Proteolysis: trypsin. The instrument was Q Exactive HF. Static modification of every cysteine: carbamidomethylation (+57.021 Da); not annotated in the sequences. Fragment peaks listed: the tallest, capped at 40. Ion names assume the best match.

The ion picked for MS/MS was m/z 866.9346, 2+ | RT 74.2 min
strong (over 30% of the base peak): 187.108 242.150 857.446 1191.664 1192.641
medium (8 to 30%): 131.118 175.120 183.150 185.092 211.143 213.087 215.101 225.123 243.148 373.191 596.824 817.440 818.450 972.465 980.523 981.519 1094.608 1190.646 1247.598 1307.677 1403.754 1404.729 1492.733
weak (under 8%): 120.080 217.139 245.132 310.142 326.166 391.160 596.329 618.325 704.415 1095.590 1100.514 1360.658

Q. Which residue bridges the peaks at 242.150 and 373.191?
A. The step is 131.041; methionine (M) has residue mass 131.040 and matches it.

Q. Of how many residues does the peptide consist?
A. 15 residues in total.

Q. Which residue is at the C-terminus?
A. Residue: arginine (R).

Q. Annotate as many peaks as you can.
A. y1+ 175.120, y5+ 618.325, y8+ 857.446, y9+ 972.465, y10+ 1100.514, y11+ 1247.598, b2+ 242.150, b3+ 373.191, b2-NH3+ 225.123, int(FQD) 391.160, immonium F 120.080

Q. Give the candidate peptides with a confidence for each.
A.
1) IQMIFQDPAASLNER (almost certain, 99%)